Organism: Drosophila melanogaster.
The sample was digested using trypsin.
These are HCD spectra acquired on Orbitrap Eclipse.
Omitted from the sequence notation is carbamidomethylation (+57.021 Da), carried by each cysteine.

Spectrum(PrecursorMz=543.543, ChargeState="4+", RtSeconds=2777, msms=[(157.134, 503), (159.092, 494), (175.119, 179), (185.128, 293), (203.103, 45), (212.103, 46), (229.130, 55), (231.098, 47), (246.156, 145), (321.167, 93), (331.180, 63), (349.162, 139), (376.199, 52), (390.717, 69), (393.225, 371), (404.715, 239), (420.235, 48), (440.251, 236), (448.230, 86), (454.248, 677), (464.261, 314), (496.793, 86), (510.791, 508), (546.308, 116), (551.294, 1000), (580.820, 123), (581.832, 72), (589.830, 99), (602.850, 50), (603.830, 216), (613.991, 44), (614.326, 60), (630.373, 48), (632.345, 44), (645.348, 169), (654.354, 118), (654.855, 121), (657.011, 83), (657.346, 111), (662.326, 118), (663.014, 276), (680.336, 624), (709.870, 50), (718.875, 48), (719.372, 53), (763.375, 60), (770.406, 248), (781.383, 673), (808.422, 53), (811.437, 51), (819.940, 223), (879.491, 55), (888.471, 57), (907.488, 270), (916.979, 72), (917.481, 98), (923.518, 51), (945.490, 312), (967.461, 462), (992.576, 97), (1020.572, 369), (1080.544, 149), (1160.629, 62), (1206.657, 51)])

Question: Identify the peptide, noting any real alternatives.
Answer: LAPGGHVGRFVIWTESAFAR, high, 99%

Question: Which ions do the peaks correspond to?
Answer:
y5: 551.294
y7: 781.383
y6: 680.336
a2: 157.134
imm. W: 159.092
y8: 967.461
y3: 393.225
y4: 464.261
y17^2: 945.490
b2: 185.128
y18^3: 663.014
y13^2: 770.406
y14^2: 819.940
y1: 175.119
y9: 1080.544
y2: 246.156
int(PGGH): 349.162
y6-18: 662.326
b11^2: 546.308
y16^2+i: 917.481
int(PGGHV): 448.230
y16^2: 916.979
y7-18: 763.375
y15^2: 888.471
y2-17: 229.130
y3-17: 376.199
b12^2: 602.850
int(TE): 231.098
int(PGG): 212.103
int(TE-28): 203.103
b7: 632.345

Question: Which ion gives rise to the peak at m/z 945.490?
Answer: The peak at m/z 945.490 is y17^2: the last 17 residues (GGHVGRFVIWTESAFAR), charge 2+.